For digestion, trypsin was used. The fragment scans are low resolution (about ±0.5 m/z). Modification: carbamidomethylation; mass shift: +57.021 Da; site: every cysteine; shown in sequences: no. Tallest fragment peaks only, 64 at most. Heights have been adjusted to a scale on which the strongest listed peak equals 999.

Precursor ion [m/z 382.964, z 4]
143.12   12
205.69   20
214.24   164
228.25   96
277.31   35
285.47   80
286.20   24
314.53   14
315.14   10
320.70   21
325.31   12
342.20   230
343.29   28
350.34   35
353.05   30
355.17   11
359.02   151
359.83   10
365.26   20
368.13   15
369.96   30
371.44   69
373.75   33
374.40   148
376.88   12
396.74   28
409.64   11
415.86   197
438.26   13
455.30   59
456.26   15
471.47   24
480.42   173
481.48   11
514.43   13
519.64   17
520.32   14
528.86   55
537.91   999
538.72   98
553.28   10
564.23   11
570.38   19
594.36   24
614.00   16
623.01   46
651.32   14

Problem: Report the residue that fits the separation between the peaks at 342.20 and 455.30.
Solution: gap=113.10; residue=leucine or isoleucine (L/I); residue mass=113.08

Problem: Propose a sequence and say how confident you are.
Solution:
1) RQGLDEAEKILEK, probability 99%

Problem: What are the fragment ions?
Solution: b4++ 228.25; b5++ or b2+ 285.47; y8+++ 320.70; b3+ 342.20; b6++ 350.34; y9+++ 359.02; y10+++ 396.74; y7++ or y11+++ 415.86; b4+ 455.30; b4+ M+1 456.26; y8++ 480.42; y9-H2O++ 528.86; y9++ 537.91; y10++ 594.36; y11++ 623.01

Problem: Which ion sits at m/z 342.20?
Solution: Assignment for m/z 342.20: b3+, i.e. the first 3 residues (RQG), charge 1+.